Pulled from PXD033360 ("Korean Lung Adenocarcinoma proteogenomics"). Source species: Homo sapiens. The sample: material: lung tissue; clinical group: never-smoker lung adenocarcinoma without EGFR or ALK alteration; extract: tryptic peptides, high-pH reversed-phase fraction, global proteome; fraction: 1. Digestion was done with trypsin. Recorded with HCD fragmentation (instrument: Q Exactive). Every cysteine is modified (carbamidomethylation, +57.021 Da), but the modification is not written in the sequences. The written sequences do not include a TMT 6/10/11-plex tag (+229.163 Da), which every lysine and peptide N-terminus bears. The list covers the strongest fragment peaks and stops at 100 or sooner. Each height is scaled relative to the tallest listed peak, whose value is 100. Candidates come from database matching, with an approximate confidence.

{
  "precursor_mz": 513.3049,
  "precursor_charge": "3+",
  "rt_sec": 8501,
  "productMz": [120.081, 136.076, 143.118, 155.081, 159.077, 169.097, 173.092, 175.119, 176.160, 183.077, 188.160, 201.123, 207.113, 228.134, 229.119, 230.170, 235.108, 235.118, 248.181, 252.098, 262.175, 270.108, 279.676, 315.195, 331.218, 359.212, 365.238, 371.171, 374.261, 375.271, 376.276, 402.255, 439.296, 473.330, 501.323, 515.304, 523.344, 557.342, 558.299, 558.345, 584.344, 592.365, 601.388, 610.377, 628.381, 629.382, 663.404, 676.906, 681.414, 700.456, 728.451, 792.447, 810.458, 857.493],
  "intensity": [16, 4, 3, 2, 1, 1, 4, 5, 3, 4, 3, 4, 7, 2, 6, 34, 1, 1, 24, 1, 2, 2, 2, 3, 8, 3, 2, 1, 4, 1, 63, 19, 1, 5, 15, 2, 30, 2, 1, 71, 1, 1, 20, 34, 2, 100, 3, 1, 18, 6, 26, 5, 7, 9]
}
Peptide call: TAVGAVEASFK (confidence 99%)
Mods: only the fixed ones
Elemental formula: C64[13C]8H118N14[15N]2O20
Precursor error: +0.7 ppm
Bond coverage: 10 of 10
Protein match: Pyruvate kinase PKM (PKM, P14618)
Species: Homo sapiens
Order not fixed by the main ion series: none
Explained peaks:
- 120.081: imm(F)
- 159.077: int. AS
- 201.123: int. VE-CO
- 207.113: int. SF-CO
- 228.134: int. AVG
- 229.119: int. VE
- 230.170: whole tag
- 235.108: int. SF
- 262.175: y2^2
- 331.218: b1
- 374.261: a2
- 376.276: y1
- 402.255: b2
- 473.330: a3
- 501.323: b3
- 523.344: y2
- 558.345: b4
- 592.365: y3-H2O
- 601.388: a5
- 610.377: y3
- 629.382: b5
- 663.404: y4-H2O
- 681.414: y4
- 700.456: a6
- 728.451: b6
- 792.447: y5-H2O
- 810.458: y5
- 857.493: b7